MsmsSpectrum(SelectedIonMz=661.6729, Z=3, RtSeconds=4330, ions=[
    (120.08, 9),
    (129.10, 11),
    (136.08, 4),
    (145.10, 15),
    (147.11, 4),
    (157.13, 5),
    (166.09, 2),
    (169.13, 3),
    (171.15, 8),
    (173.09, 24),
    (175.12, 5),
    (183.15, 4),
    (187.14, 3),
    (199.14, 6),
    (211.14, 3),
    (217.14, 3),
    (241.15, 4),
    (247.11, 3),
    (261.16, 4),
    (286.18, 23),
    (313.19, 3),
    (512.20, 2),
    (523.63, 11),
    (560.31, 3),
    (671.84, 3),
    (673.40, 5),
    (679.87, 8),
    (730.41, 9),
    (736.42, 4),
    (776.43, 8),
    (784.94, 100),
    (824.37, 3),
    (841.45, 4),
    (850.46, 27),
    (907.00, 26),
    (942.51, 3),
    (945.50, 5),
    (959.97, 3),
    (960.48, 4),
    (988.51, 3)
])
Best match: VVNPDPSDLTSQGLDALNK (0.90)
Matched intensity: 16%
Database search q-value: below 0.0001
Protein's organism: Dicentrarchus labrax
Precursor neutral mass: 1981.997 Da
Ion assignments: y1-H2O 129.10, y1 147.11, a2 171.15, b2 199.14, y2 261.16, b3 313.19, y5 560.31, y7 730.41, b8 824.37, y8-NH3 841.45, y9 945.50

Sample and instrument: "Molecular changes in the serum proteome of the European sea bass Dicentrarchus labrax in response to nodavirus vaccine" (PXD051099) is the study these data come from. Species of origin: Dicentrarchus labrax. Conditions of this sample: material: blood serum. Protein digestion was performed with trypsin. Acquired on Orbitrap Exploris 480.